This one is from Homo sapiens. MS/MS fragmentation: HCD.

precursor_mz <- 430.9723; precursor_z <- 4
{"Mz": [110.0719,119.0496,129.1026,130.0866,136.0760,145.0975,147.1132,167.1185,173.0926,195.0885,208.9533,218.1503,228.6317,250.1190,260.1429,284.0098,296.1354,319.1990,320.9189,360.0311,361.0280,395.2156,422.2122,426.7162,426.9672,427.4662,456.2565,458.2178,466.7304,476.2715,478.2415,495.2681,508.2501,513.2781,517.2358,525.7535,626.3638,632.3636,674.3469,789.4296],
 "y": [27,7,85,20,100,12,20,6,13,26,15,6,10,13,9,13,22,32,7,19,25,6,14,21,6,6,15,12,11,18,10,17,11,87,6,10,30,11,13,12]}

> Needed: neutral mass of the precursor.
1719.860 Da. Working: subtract the proton mass 1.00728 from the m/z, then multiply by 4.

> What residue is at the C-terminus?
Residue: lysine (K).

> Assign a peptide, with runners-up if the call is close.
KMKETAENYLGHTAK
Match confidence: 0.99

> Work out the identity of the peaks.
110.0719 imm H | 129.1026 y1-H2O+ | 130.0866 b3+++ | 136.0760 imm Y | 145.0975 int. TA-CO | 147.1132 y1+ | 173.0926 int. TA | 195.0885 int. GH | 218.1503 y2+ | 228.6317 y4++ | 260.1429 b2+ | 296.1354 int. GHT | 319.1990 y3+ | 395.2156 y7++ | 426.7162 precursor-NH3++++ | 426.9672 precursor-NH3++++ iso1 | 456.2565 y4+ | 458.2178 b8-NH3++ | 466.7304 b8++ | 495.2681 y5-H2O+ | 508.2501 y9-NH3++ | 513.2781 y5+ | 626.3638 y6+ | 789.4296 y7+

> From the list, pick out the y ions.
y1, y2, y3, y4, y5, y6 and y7.

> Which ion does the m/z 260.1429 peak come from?
Assignment for m/z 260.1429: b2+, i.e. the first 2 residues (KM), charge 1+.